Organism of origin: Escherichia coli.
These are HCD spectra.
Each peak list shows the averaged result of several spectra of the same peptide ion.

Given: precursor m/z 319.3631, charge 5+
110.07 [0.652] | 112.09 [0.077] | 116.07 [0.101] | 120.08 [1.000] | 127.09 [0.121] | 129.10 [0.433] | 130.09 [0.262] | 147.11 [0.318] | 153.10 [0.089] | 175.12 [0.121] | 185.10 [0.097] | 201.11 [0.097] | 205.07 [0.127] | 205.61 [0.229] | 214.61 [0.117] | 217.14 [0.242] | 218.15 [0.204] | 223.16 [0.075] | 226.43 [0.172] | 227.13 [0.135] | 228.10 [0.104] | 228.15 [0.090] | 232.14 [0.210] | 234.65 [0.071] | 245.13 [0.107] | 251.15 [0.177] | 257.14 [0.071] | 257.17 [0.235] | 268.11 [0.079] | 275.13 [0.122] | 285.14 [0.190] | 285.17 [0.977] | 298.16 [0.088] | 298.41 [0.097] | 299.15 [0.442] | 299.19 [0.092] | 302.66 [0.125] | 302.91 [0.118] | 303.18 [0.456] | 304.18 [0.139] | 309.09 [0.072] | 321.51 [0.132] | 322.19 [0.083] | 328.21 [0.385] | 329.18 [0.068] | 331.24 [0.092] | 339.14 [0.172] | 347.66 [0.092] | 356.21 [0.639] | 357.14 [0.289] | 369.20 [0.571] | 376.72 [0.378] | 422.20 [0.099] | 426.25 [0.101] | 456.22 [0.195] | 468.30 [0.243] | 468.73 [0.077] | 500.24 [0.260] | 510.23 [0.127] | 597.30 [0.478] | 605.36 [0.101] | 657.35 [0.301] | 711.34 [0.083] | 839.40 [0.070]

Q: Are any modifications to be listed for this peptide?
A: No reportable modification.

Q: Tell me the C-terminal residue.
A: Arginine, symbol R.

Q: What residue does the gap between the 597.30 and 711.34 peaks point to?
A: It works out to 114.04, which fits asparagine (N) (residue mass 114.04).

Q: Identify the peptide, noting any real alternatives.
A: RAGAPFGPGANPMHGR
Match confidence: 99%

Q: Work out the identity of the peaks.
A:
* 175.12 = y1
* 232.14 = y2
* 369.20 = y3
* 185.10 = y3^2
* 500.24 = y4
* 597.30 = y5
* 299.15 = y5^2
* 711.34 = y6
* 839.40 = y8
* 468.73 = y9^2
* 228.15 = b2
* 285.17 = b3
* 356.21 = b4
* 227.13 = b5^2
* 657.35 = b7
* 329.18 = b7^2
* 347.66 = y6-NH3^2
* 257.17 = a3
* 328.21 = a4
* 217.14 = internal-PF-CO
* 245.13 = internal-PF
* 456.22 = internal-PFGPG
* 110.07 = imm(H)
* 112.09 = imm(R-NH3)
* 120.08 = imm(F)

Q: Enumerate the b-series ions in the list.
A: b2, b3, b4, b5 and b7.